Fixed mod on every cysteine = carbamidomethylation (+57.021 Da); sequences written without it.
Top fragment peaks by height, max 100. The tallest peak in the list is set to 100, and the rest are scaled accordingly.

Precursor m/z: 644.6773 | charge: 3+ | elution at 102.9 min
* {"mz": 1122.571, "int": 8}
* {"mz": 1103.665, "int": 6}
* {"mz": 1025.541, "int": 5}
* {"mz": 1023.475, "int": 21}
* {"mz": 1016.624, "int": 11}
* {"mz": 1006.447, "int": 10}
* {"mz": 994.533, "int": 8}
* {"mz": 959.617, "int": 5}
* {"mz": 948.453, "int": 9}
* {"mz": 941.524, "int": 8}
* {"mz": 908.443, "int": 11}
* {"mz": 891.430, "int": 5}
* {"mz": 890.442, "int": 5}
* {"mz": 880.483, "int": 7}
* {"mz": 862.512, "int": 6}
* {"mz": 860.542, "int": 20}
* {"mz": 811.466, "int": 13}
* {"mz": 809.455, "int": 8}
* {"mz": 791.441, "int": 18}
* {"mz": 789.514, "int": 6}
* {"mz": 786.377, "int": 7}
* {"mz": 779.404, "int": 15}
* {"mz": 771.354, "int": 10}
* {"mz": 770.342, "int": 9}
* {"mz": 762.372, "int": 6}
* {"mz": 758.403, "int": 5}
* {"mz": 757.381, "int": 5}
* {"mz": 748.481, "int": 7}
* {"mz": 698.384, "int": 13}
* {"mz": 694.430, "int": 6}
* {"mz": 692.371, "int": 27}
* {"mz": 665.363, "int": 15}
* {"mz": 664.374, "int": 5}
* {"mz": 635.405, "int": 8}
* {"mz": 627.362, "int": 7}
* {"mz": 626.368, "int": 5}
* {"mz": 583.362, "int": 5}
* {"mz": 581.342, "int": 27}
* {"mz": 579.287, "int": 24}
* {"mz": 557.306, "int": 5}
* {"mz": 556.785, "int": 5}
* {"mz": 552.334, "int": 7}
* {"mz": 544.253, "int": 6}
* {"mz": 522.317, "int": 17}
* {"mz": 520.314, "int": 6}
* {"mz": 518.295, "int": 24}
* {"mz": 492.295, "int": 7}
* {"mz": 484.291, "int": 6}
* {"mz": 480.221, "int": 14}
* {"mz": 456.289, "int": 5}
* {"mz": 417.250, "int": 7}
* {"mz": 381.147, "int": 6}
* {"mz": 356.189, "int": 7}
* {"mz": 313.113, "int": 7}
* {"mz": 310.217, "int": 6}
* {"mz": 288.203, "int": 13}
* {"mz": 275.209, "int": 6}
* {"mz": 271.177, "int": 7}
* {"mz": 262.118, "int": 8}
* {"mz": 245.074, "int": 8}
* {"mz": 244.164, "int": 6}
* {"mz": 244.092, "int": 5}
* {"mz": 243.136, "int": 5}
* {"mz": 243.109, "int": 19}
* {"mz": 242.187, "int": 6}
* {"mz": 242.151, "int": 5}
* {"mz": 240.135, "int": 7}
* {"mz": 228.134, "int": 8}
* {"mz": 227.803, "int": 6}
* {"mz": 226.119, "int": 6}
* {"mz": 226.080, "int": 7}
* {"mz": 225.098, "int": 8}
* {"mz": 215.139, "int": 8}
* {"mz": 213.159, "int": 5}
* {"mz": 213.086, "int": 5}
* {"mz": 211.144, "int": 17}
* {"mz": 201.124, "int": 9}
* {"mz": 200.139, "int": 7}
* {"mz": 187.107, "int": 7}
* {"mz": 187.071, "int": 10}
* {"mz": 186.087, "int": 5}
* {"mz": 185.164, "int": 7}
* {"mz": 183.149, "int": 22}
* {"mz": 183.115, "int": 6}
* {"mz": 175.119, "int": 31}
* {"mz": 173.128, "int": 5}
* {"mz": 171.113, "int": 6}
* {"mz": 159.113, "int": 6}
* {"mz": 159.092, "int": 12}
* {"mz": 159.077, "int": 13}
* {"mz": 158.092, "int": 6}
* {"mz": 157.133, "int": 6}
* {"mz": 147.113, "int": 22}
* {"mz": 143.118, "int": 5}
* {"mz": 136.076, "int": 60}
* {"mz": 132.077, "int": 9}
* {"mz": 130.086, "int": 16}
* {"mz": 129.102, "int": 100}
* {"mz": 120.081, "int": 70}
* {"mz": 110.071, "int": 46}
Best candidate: DAHGVVIVFNADIPSHLK, probability 90%
Modifications: none
Molecular formula: C88H138N24O25
Monoisotopic mass: 1931.0265 Da
Share of listed intensity explained: 37%
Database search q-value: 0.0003
Residues the ladder does not order: D1-A2, H3-G4, S15-L17
Assigned peaks: {"imm(H)": 110.071, "imm(F)": 120.081, "y1-18": 129.102, "y1-17": 130.086, "y1": 147.113, "a2": 159.077, "b2": 187.071, "y2-18": 242.187, "b4": 381.147, "b5": 480.221, "y4": 484.291, "b6": 579.287, "y5": 581.342, "a7": 664.374, "b7": 692.371, "y6": 694.430, "b8": 791.441, "y7": 809.455, "y8": 880.483, "y9": 994.533}

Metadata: The sample was obtained from Mus musculus. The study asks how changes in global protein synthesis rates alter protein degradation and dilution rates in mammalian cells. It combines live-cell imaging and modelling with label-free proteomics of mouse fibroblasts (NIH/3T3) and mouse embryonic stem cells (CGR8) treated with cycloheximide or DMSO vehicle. Peptides were generated by digestion with trypsin. Acquisition details: instrument Orbitrap Exploris 480, fragmentation HCD.